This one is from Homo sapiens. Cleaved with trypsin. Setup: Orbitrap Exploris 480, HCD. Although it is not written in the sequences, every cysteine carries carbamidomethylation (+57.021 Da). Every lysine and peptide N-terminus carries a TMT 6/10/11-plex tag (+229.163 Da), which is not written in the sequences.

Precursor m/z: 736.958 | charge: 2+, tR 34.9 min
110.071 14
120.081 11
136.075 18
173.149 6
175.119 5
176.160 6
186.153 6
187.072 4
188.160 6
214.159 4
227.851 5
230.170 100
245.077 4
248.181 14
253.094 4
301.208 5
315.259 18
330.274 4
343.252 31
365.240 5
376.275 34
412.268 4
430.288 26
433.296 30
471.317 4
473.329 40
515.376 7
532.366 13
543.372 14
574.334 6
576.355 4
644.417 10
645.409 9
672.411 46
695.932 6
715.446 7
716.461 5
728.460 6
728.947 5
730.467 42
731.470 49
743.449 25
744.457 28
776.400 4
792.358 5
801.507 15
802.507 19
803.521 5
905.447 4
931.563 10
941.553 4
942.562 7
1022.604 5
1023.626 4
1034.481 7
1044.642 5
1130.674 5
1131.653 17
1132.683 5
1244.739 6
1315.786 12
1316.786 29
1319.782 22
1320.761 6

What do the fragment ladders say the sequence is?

The precursor m/z of 736.958 at charge 2+ translates to a neutral mass of 1471.901 Da.

In the y series, reading runs from the C-terminus and begins at water plus a proton (19.018):
y1 376.275: +357.257 = K(+229.16)
y2 433.296: +57.021 = G
y3 532.366: +99.070 = V
y5 730.467: +198.101 = a gap (could be P + T, in either order)
y6 801.507: +71.040 = A
y ion 1130.674: +329.167 = a gap, left open
Whole peptide (MH+) minus the last y ion: 342.23 = L/I with the terminal +229.16

b series from the N-terminal end, starting value H+ (1.007):
b1 343.252: +342.245 = L/I with the terminal +229.16
b2 430.288: +87.036 = S
b3 543.372: +113.084 = L/I
b4 672.411: +129.039 = E
b5 743.449: +71.038 = A
b7 941.553: +198.104 = a gap (could be P + T, in either order)
Last b ion to whole peptide (MH+, less water): 513.35 = a gap (could be K(+229.16) + R, in either order)

Result: LSLEA[198.104]VGK, incomplete where a mass is shown. L stands for leucine or isoleucine, which have the same mass.

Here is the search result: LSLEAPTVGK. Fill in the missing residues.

198.104 = PT (calculated 198.100)
Whole peptide: calculated 1471.902 Da, measured 1471.901.

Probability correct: 99%
Annotated peaks: 376.275 y(1), 433.296 y(2), 532.366 y(3), 730.467 y(5), 801.507 y(6), 1130.674 y(9), 343.252 b(1), 430.288 b(2), 543.372 b(3), 672.411 b(4), 743.449 b(5), 941.553 b(7), 412.268 b(2)-18, 1022.604 b(8)-18, 315.259 a(1), 515.376 a(3), 644.417 a(4), 230.170 cleaved tag